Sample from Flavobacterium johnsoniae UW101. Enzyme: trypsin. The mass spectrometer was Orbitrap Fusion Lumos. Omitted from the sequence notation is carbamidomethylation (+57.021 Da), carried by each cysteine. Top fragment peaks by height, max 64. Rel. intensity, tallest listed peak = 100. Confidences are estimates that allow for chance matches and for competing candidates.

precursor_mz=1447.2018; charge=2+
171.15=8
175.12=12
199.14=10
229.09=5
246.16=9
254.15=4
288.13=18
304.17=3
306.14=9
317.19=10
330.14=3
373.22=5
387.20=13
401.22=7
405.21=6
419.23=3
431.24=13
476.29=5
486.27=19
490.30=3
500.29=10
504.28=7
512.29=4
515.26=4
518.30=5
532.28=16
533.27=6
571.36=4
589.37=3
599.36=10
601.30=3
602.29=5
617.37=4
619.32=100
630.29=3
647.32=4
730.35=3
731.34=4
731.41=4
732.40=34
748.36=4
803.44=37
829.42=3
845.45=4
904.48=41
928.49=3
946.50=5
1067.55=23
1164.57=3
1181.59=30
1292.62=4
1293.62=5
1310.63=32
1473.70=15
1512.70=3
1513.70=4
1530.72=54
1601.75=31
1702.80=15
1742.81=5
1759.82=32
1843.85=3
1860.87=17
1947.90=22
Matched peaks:
175.12 → y1
246.16 → y2
317.19 → y3
431.24 → y4
532.28 → y5
619.32 → y6
732.40 → y7
803.44 → y8
904.48 → y9
1067.55 → y10
1181.59 → y11
1310.63 → y12
1473.70 → y13
1530.72 → y14
1601.75 → y15
1702.80 → y16
1759.82 → y17
1860.87 → y18
1947.90 → y19
199.14 → b2
504.28 → b5
617.37 → b6
731.41 → b7
845.45 → b8
946.50 → b9
515.26 → y5-NH3
601.30 → y6-H2O
602.29 → y6-NH3
1164.57 → y11-NH3
1512.70 → y14-H2O
1513.70 → y14-NH3
1843.85 → y18-NH3
486.27 → b5-H2O
599.36 → b6-H2O
928.49 → b9-H2O
171.15 → a2
476.29 → a5
589.37 → a6
229.09 → int. NN
288.13 → int. FGT-H2O
304.17 → int. VFG
306.14 → int. FGT
330.14 → int. NNT
405.21 → int. VFGT
419.23 → int. FGTI
Putative IDs:
1. VVFGTINNTSTGTAGYENYTAISTNAAR	very high, 99%
PTMs: none
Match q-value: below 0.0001
Protein match: Peptidase family M4, thermolysin (Fjoh_0886, A5FLJ5)
Protein positions: 708-735
Precursor neutral mass: 2892.389 Da